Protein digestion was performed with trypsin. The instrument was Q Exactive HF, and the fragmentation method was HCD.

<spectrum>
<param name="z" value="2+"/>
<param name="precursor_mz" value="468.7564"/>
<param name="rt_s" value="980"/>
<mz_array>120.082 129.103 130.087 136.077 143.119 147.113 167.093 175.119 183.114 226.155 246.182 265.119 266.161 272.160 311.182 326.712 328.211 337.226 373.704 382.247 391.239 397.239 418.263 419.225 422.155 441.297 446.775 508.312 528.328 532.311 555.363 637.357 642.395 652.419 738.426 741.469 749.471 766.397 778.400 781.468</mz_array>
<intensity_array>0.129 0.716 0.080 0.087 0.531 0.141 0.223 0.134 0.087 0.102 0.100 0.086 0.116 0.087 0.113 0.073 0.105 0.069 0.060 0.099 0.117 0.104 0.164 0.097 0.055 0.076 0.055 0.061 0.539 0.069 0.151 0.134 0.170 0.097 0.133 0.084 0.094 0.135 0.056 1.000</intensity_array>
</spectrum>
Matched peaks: y1 +K (147.11), y2 +V (246.18), y4 +YV (508.31), y5 +E (637.36), y6 +E (766.40), y1-H2O (129.10), y1-NH3 (130.09), a1 (143.12), a2 (272.16), internal EEY (422.16), immonium Y (136.08)
Candidates: {"[Carbamidomethyl]-LEEYVVK": "moderate, 75%"}
Neutral mass: 935.498 Da